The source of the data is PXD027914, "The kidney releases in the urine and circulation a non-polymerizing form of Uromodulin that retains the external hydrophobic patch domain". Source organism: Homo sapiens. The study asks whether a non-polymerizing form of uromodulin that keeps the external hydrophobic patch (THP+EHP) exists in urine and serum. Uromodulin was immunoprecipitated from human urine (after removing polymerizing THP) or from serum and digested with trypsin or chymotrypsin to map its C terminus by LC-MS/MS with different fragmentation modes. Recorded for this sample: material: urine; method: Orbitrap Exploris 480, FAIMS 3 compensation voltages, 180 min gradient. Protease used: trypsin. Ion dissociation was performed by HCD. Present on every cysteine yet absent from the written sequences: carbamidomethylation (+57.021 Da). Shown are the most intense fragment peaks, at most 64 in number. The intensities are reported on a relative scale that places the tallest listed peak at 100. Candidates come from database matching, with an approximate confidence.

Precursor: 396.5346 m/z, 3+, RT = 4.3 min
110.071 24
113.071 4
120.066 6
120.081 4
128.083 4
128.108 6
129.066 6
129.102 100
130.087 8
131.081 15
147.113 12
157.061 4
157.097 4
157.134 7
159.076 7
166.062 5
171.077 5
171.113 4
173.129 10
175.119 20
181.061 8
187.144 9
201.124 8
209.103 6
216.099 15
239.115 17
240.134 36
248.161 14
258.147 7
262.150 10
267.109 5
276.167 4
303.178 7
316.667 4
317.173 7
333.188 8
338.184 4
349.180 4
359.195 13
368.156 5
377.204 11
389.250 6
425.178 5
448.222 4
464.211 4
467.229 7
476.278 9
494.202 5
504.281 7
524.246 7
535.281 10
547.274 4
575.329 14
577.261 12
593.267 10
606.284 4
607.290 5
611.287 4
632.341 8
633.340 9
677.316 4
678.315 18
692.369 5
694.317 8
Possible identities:
- VTHEGSTVEKT (99%)
PTMs: none
Calculated mass: 1186.5830 Da
Precursor mass error: -0.8 ppm
Matched intensity: 23%
Bonds covered: 9 of 10
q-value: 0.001
Neutral mass: 1186.582 Da
Cleavage: one end was not made by the enzyme
Order taken from the database: V1-T2
Explained peaks:
110.071 24 H immonium
113.071 4 ?
120.066 6 y1+
120.081 4 ?
128.083 4 ?
128.108 6 ?
129.066 6 ?
129.102 100 ?
130.087 8 ?
131.081 15 ?
147.113 12 ?
157.061 4 ?
157.097 4 ?
157.134 7 ?
159.076 7 ?
166.062 5 ?
171.077 5 ?
171.113 4 ?
173.129 10 a2+
175.119 20 ?
181.061 8 ?
187.144 9 ?
201.124 8 b2+
209.103 6 ?
216.099 15 ?
239.115 17 ?
240.134 36 ?
248.161 14 y2+
258.147 7 ?
262.150 10 ?
267.109 5 ?
276.167 4 ?
303.178 7 ?
316.667 4 ?
317.173 7 ?
333.188 8 ?
338.184 4 b3+
349.180 4 ?
359.195 13 y3-H2O+
368.156 5 internal THE
377.204 11 y3+
389.250 6 ?
425.178 5 internal THEG
448.222 4 ?
464.211 4 ?
467.229 7 b4+
476.278 9 y4+
494.202 5 ?
504.281 7 ?
524.246 7 b5+
535.281 10 ?
547.274 4 ?
575.329 14 ?
577.261 12 ?
593.267 10 b6-H2O+
606.284 4 ?
607.290 5 ?
611.287 4 b6+
632.341 8 ?
633.340 9 ?
677.316 4 ?
678.315 18 ?
692.369 5 ?
694.317 8 b7-H2O+